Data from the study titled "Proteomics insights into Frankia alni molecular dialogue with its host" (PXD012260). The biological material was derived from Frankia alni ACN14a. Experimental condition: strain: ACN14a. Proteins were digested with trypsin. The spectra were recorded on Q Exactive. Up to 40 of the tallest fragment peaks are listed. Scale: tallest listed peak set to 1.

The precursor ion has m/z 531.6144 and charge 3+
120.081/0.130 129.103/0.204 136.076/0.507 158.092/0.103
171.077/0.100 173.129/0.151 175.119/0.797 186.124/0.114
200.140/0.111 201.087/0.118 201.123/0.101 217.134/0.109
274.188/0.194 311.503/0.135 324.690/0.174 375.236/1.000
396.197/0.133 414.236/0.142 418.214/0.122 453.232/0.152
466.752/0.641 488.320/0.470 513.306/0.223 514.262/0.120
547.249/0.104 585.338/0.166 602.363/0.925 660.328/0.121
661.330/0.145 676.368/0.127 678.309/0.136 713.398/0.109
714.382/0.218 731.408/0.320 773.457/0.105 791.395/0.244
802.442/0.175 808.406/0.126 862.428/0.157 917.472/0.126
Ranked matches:
1) LGKDVYDAENITVR 99%
Mods: none; Molecular formula: C69H113N19O24; Monoisotopic mass: 1591.8206 Da; Intensity explained: 72%; Protein's organism: Frankia alni; Residues the ladder does not order: L1-D4
Peak identities:
  375.236 y3
  602.363 y5
  175.119 y1
  136.076 imm(Y)
  488.320 y4
  731.408 y6
  791.395 b7
  513.306 b5
  714.382 y6-NH3
  274.188 y2
  802.442 y7
  585.338 y5-NH3
  862.428 b8
  173.129 int(TV-CO)
  414.236 b4
  396.197 b7²⁺
  676.368 b6
  917.472 y8
  660.328 b12²⁺
  201.087 int(AE)
  186.124 int(GK)
  713.398 y6-H2O
  158.092 y1-NH3
  201.123 int(TV)